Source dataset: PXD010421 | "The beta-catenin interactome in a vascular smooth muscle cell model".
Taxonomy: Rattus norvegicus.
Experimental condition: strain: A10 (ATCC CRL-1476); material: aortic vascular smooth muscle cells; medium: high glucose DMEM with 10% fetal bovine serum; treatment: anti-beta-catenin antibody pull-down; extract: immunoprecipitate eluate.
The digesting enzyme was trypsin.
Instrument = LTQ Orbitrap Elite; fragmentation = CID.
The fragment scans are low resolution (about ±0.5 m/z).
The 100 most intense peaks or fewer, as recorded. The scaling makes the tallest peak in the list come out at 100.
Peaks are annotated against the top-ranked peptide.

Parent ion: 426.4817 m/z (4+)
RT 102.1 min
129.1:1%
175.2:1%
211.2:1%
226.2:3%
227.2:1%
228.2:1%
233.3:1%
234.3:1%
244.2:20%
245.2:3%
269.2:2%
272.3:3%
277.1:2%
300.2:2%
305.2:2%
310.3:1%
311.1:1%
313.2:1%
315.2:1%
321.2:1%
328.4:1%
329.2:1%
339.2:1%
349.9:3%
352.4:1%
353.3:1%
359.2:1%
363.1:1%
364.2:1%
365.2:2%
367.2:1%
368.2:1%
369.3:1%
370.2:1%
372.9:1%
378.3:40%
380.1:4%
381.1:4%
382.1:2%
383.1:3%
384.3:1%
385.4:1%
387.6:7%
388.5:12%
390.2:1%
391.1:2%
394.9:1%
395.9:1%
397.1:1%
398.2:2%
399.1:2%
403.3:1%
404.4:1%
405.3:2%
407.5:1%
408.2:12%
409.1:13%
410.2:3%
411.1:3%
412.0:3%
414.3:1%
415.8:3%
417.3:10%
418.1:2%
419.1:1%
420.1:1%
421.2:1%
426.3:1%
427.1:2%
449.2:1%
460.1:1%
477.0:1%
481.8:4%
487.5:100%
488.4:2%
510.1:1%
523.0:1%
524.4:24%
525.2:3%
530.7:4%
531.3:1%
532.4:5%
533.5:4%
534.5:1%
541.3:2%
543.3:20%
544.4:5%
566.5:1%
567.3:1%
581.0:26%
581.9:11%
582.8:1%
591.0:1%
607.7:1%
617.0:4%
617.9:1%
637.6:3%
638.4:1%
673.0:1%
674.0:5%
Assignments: 244.2 y2, 380.1 y3-NH3, 524.4 b5-NH3, 525.2 b5-NH3 13C, 532.4 y10(2+), 581.0 y5, 674.0 y13(2+)
Ranking:
1) INEAIVAVQAIIADPK plus a calcium ion in place of two protons (+37.947 Da), site not determined (very likely)
Neutral mass: 1701.898 Da